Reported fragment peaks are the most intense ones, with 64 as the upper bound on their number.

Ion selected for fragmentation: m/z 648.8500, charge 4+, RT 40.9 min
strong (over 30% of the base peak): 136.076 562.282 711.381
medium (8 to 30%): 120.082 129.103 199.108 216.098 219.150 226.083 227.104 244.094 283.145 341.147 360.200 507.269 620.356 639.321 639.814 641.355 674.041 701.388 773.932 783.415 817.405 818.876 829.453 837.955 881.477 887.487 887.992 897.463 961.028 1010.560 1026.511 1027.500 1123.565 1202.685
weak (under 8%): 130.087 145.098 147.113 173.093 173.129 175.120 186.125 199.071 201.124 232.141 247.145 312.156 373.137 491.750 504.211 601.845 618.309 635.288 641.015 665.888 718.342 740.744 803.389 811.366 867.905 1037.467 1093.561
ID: LMVLLTSVVQGRATPENYLFQGR
Confidence in the match: very likely
Elemental formula: C116H190N32O33S; Calculated monoisotopic mass: 2591.3894 Da; Mass error: -7.1 ppm; Protein's organism: Homo sapiens; Neutral mass: 2591.371 Da
Fragment matches:
* 175.120 = y1
* 232.141 = y2
* 360.200 = y3
* 507.269 = y4
* 620.356 = y5
* 783.415 = y6
* 897.463 = y7
* 1026.511 = y8
* 1123.565 = y9
* 562.282 = y9^2+
* 639.321 = y11-H2O^2+
* 639.814 = y11-NH3^2+
* 341.147 = int(PEN)
* 504.211 = int(PENY)
* 120.082 = imm. F
* 136.076 = imm. Y

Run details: Material from Homo sapiens was analysed. Fragmentation technique: HCD.